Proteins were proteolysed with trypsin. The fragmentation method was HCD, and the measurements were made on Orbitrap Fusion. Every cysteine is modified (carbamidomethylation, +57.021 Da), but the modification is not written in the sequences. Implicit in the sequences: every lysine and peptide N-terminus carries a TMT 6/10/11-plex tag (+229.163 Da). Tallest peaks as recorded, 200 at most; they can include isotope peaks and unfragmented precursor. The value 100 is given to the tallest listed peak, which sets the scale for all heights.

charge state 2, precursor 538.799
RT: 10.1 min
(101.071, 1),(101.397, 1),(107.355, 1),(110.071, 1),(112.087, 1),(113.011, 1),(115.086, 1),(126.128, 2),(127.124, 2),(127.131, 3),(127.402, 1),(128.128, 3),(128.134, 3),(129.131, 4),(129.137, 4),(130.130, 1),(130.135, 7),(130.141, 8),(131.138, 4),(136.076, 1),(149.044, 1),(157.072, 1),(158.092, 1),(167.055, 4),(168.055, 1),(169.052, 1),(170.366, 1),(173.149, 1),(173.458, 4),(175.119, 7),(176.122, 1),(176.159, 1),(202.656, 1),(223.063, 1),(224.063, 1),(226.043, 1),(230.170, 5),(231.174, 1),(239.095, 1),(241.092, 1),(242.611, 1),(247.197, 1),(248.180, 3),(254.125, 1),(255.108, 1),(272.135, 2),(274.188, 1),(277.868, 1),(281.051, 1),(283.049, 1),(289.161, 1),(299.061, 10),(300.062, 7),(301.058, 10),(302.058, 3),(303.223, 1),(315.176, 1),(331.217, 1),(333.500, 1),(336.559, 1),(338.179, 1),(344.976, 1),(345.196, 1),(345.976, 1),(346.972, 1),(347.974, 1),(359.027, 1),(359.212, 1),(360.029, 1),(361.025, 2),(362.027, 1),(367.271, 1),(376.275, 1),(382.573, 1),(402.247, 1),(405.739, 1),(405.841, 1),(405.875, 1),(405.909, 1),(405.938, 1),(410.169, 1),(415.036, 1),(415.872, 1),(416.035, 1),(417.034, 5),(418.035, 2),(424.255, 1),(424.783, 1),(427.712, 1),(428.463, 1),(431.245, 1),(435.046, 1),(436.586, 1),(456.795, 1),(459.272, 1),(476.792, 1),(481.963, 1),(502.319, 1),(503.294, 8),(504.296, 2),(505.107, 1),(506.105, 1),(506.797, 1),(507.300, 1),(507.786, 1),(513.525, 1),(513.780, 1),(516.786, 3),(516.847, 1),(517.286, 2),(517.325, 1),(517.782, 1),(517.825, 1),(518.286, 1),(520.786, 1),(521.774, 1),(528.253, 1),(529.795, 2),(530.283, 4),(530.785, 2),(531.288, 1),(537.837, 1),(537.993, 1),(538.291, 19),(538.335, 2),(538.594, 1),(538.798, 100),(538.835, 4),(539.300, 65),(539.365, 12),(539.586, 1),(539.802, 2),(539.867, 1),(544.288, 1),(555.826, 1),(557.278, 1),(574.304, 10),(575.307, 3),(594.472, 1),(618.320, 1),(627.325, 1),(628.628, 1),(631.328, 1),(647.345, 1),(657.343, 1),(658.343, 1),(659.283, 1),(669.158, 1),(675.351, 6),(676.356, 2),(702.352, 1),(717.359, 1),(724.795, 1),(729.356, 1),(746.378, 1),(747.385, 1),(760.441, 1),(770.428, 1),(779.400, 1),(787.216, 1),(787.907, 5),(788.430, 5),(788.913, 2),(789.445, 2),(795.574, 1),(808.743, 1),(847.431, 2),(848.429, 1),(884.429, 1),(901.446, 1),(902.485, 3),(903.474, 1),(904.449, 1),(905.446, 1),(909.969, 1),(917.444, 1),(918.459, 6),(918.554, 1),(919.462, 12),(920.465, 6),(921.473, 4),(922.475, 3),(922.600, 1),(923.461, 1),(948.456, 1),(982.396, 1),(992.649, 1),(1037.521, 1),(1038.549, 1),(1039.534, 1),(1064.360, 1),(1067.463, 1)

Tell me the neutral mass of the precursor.
Multiplying (m/z − 1.00728) by 2 gives a neutral mass of 1075.583 Da.

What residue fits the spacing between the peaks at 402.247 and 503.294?
A residue mass of 101.048, that of threonine (T), matches the observed gap of 101.047.

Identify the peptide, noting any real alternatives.
1. TQDTINR, probability 0.99

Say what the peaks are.
101.071: imm. Q, 112.087: imm. R-NH3, 126.128: reporter, 127.124: reporter, 127.131: reporter, 128.128: reporter, 128.134: reporter, 129.131: reporter, 129.137: reporter, 130.130: reporter, 130.135: reporter, 130.141: reporter, 131.138: reporter, 158.092: y1-NH3, 175.119: y1, 176.122: y1 13C, 230.170: intact tag, 231.174: intact tag 13C, 272.135: y2-NH3, 289.161: y2, 303.223: a1, 331.217: b1, 402.247: y3, 459.272: b2, 503.294: y4, 504.296: y4 13C, 529.795: prec-H2O++, 530.283: prec-NH3++, 530.785: prec-NH3++ 13C, 531.288: prec-NH3++ 13C2, 538.798: prec++, 539.300: prec++ 13C, 539.802: prec++ 13C2, 557.278: b3-NH3, 574.304: b3, 575.307: b3 13C, 618.320: y5, 657.343: b4-H2O, 658.343: b4-H2O 13C, 675.351: b4, 676.356: b4 13C, 729.356: y6-NH3, 746.378: y6, 747.385: y6 13C, 760.441: a5, 770.428: b5-H2O, 788.430: b5, 902.485: b6

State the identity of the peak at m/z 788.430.
The ion at m/z 788.430 is b5, corresponding to the first 5 residues (TQDTI), charge 1+.

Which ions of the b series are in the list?
b1, b2, b3, b4, b5 and b6.

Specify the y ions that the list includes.
y1, y2, y3, y4, y5 and y6.